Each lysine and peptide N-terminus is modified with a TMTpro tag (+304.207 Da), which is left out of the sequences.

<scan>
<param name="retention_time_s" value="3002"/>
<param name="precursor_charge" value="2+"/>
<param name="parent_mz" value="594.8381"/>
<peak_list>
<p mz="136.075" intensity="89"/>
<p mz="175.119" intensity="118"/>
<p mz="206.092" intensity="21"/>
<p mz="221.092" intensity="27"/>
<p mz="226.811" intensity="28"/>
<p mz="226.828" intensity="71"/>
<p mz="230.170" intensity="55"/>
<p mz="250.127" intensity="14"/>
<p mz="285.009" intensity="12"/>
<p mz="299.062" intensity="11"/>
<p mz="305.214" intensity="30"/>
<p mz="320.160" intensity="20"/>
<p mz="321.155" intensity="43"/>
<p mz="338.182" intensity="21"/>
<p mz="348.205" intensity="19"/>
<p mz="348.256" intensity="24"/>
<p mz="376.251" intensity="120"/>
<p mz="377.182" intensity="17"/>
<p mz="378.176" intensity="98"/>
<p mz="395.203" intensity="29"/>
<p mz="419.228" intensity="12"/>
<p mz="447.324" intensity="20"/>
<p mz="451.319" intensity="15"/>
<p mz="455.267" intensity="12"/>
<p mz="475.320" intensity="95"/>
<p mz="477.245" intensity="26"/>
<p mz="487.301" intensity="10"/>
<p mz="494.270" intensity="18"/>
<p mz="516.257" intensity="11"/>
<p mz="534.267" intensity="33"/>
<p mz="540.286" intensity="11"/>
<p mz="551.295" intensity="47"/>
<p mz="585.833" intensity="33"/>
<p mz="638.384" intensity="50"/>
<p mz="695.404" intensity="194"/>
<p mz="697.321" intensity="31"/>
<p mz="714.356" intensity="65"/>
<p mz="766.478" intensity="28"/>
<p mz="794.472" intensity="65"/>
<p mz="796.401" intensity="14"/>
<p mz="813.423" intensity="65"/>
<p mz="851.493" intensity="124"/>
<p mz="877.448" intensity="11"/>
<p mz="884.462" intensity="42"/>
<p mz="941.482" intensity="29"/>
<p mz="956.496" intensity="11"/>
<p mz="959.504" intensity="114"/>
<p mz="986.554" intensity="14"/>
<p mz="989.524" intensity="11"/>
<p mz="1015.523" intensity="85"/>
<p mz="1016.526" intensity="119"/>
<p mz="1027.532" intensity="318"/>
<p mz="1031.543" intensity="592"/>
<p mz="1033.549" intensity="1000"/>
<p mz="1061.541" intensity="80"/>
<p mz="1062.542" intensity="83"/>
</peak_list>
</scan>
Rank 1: AVYGVGYR (99%)
Calculated mass: 1187.6623 Da
Error: -0.6 ppm
Matched intensity: 34%
Backbone bonds with an ion: 7 of 7
Precursor neutral mass: 1187.662 Da
Peak annotations: 175.119 = y(1); 338.182 = y(2); 395.203 = y(3); 494.270 = y(4); 551.295 = y(5); 714.356 = y(6); 813.423 = y(7); 376.251 = b(1); 475.320 = b(2); 638.384 = b(3); 695.404 = b(4); 794.472 = b(5); 851.493 = b(6); 321.155 = y(2)-NH3; 378.176 = y(3)-NH3; 477.245 = y(4)-NH3; 534.267 = y(5)-NH3; 796.401 = y(7)-NH3; 348.256 = a(1); 447.324 = a(2); 766.478 = a(5); 585.833 = parent-H2O++; 320.160 = internal-VYG; 377.182 = internal-YGVG; 419.228 = internal-VYGV; 136.075 = immonium Y; 305.214 = intact tag

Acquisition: The sample was digested using trypsin. Measured on Orbitrap Fusion Lumos.